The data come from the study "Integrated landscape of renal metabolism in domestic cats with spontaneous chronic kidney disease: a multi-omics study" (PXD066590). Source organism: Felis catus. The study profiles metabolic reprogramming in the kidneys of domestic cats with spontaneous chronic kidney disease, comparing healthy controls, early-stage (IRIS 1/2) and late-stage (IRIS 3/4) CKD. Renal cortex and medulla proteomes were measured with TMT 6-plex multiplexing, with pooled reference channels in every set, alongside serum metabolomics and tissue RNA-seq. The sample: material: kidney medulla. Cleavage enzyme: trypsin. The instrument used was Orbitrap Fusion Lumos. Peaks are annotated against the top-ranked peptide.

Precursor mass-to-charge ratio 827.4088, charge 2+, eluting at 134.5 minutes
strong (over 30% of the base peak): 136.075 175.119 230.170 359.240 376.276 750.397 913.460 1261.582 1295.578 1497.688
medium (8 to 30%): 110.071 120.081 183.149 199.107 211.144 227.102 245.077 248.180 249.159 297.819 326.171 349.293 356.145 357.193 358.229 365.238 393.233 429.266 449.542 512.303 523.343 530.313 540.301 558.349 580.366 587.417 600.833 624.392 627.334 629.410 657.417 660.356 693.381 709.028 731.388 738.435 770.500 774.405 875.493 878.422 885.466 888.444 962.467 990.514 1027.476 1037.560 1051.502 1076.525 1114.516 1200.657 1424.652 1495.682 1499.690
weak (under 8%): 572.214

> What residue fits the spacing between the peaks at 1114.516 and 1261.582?
Spacing 147.066 -> phenylalanine (F), residue mass 147.068.

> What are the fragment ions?
175.119 -> y_1+, 359.240 -> y_3+, 1027.476 -> y_8+, 1114.516 -> y_9+, 1261.582 -> y_10+, 393.233 -> b_1+, 540.301 -> b_2+, 627.334 -> b_3+, 774.405 -> b_4+, 888.444 -> b_5+, 1051.502 -> b_6+, 1295.578 -> b_8+, 365.238 -> a_1+, 512.303 -> a_2+, 120.081 -> Imm-F, 136.075 -> Imm-Y, 230.170 -> tag ion

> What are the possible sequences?
[TMT6plex]-YFSFNYEDLAR (99%)

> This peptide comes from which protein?
SMB domain-containing protein (ENPP1, A0ABI7XJH3), residues 466 to 476.

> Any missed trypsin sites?
No, none.